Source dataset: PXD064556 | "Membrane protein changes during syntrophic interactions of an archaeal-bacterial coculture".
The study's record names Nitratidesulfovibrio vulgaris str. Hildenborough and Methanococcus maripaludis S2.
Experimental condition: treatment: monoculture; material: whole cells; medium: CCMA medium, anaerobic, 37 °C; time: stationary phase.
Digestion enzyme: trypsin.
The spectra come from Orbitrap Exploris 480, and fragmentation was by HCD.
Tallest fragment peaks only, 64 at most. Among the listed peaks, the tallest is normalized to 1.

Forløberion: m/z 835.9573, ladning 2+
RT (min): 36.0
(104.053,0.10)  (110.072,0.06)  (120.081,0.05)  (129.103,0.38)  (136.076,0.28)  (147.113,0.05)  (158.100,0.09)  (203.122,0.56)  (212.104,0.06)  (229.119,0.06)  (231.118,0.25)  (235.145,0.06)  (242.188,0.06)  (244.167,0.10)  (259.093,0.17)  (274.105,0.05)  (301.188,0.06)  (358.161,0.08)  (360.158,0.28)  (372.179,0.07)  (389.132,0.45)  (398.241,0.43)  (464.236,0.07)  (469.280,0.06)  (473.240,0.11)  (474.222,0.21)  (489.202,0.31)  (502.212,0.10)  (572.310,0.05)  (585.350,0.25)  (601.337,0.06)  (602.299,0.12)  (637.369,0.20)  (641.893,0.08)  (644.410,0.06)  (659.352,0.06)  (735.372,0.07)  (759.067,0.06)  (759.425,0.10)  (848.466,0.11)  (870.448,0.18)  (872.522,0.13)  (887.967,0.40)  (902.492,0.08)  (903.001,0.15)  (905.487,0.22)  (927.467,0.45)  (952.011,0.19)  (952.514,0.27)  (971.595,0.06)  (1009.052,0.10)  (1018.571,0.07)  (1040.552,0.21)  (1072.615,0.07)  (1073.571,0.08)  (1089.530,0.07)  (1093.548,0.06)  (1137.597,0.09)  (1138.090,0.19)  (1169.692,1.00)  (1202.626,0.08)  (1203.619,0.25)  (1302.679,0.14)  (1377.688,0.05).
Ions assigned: 147.11 (y_1), 644.41 (y_5), 872.52 (y_7), 971.60 (y_8), 1169.69 (y_10), 585.35 (y_10^2), 641.89 (y_11^2), 274.11 (b_3), 389.13 (b_4), 502.21 (b_5), 129.10 (y_1-H2O), 474.22 (a_5), 358.16 (int(EDI))
Sequences that fit: {"SGEDIPTVLDVLREK": "99%"}
Modifications: none | Formula: C72H123N19O26 | Monoisotopic mass: 1669.8887 Da | Matched intensity: 28% | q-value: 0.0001 | Precursor neutral mass: 1669.900 Da